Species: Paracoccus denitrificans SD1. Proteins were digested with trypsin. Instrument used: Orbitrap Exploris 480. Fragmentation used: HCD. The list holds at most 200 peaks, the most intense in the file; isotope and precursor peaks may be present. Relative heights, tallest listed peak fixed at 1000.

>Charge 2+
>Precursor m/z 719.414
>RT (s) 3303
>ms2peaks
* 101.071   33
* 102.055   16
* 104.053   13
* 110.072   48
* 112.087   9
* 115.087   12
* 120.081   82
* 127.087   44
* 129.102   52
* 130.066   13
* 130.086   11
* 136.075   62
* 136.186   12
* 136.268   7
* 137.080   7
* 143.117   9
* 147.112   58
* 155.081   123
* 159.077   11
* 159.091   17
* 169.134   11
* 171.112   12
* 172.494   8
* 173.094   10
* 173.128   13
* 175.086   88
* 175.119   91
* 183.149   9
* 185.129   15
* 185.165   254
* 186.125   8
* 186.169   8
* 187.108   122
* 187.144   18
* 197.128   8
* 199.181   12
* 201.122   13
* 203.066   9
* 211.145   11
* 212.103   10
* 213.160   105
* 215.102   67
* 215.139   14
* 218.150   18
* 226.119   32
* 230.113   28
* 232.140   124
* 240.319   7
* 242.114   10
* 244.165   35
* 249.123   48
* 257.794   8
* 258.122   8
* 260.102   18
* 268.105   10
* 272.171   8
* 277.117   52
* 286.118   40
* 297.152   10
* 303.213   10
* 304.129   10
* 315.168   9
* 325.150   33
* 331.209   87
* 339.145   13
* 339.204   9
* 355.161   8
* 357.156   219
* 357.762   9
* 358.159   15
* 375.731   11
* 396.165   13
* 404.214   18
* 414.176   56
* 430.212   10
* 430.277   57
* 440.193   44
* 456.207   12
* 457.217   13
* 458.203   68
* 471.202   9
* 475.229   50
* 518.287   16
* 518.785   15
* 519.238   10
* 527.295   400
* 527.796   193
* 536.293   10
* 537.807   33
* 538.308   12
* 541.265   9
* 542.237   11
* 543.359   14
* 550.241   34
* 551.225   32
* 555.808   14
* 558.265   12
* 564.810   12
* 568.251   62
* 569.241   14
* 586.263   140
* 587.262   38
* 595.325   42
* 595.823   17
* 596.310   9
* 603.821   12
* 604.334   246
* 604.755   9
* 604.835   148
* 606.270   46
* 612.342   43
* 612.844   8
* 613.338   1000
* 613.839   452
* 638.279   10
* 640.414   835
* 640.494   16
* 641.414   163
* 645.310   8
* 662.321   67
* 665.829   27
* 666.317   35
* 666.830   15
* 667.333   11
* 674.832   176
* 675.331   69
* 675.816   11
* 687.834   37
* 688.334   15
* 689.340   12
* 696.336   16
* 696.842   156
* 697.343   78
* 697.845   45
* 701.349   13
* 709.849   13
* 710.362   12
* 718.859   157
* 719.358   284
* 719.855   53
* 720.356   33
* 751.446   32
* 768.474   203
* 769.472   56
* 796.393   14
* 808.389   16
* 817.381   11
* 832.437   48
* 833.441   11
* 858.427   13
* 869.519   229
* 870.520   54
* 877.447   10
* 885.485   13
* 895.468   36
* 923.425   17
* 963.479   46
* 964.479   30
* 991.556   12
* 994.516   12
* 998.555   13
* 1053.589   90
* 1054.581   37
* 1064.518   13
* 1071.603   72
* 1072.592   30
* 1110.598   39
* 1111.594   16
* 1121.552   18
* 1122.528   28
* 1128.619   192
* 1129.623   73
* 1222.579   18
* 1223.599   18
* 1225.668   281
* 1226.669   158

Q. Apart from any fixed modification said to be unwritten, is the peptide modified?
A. Affirmative: oxidation on W5.

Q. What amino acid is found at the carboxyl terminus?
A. Arginine [R].

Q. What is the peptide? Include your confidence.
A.
* LVPGW[+15.9949]TQPIVVGR (fairly confident, 90%)

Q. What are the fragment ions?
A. 175.119 is y1, 232.140 is y2, 331.209 is y3, 430.277 is y4, 543.359 is y5, 640.414 is y6, 768.474 is y7, 869.519 is y8, 1071.603 is y9, 1128.619 is y10, 564.810 is y10++, 1225.668 is y11, 613.338 is y11++, 213.160 is b2, 895.468 is b8, 751.446 is y7-NH3, 1053.589 is y9-H2O, 527.295 is y9-H2O++, 1110.598 is y10-H2O, 555.808 is y10-H2O++, 604.334 is y11-H2O++, 185.165 is a2, 127.087 is internal PG-CO, 155.081 is internal PG, 169.134 is internal VP-CO, 183.149 is internal PI-CO, 197.128 is internal VP, 211.145 is internal PI, 212.103 is internal TQ-H2O, 226.119 is internal QP, 230.113 is internal TQ, 260.102 is internal GW[+15.9949], 286.118 is internal W[+15.9949]T-H2O, 304.129 is internal W[+15.9949]T, 339.204 is internal QPI, 357.156 is internal PGW[+15.9949], 458.203 is internal PGW[+15.9949]T, 586.263 is internal PGW[+15.9949]TQ, 101.071 is imm(Q), 112.087 is imm(R-NH3), 159.091 is imm(W), 186.169 is a2 M+1, 358.159 is internal PGW[+15.9949] M+1, 527.796 is y9-H2O++ M+1, 587.262 is internal PGW[+15.9949]TQ M+1, 604.835 is y11-H2O++ M+1, 613.839 is y11++ M+1, 641.414 is y6 M+1, 769.472 is y7 M+1, 870.520 is y8 M+1, 1111.594 is y10-H2O M+1, 1129.623 is y10 M+1, 1226.669 is y11 M+1

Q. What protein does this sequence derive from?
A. Isocitrate dehydrogenase [NADP] (Pden_2961, A1B6A1), residues 120 to 132.

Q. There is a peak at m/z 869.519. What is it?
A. Assignment for m/z 869.519: y8, i.e. the last 8 residues (TQPIVVGR), charge 1+.